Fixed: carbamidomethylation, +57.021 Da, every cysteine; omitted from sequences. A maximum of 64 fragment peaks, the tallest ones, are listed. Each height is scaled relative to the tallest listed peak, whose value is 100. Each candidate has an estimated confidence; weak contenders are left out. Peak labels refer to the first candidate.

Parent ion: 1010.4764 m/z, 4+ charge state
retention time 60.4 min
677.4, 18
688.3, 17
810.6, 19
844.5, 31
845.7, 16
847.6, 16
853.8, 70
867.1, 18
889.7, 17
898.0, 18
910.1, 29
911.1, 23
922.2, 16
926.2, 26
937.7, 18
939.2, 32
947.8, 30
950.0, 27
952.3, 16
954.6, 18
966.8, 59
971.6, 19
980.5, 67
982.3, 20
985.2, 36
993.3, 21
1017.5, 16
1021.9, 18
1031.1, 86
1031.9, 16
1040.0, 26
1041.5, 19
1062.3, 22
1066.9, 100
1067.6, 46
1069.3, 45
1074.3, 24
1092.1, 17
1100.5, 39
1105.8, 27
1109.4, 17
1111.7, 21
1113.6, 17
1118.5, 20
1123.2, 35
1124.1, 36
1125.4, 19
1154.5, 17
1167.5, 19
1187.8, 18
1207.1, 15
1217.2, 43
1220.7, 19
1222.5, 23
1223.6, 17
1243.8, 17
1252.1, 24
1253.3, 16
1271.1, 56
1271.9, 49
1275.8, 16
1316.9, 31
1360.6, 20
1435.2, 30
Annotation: 688.3 b6-18, 898.0 b14^2+, 910.1 y15^2+, 954.6 b15^2+, 966.8 y16^2+, 971.6 b8-18, 1031.1 y17^2+, 1066.9 y18^2+, 1100.5 b9-18, 1109.4 y9, 1118.5 b9, 1123.2 y19^2+, 1167.5 b19^2+, 1187.8 y20^2+, 1252.1 y21^2+, 1271.1 y31^3+, 1316.9 y22^2+, 1360.6 b22^2+
Proposed sequence: EVYGKEPWECEEEELAEILQEELPDAEKYEINK (secure)
Formula: C178H268N40O65S; Calculated mass: 4037.8616 Da; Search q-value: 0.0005; Source protein: Phosphodiesterase (Pde6a, D3Z8C9); Position in protein: 473-505; Organism: Rattus norvegicus; Observed mass: 4037.876 Da

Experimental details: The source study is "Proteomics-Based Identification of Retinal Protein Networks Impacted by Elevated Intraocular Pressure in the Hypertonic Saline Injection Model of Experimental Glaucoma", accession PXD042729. The origin of the sample is Rattus norvegicus. The proteins were cleaved with trypsin. Acquired on LTQ Orbitrap Velos. The fragment scans are low resolution (about ±0.5 m/z).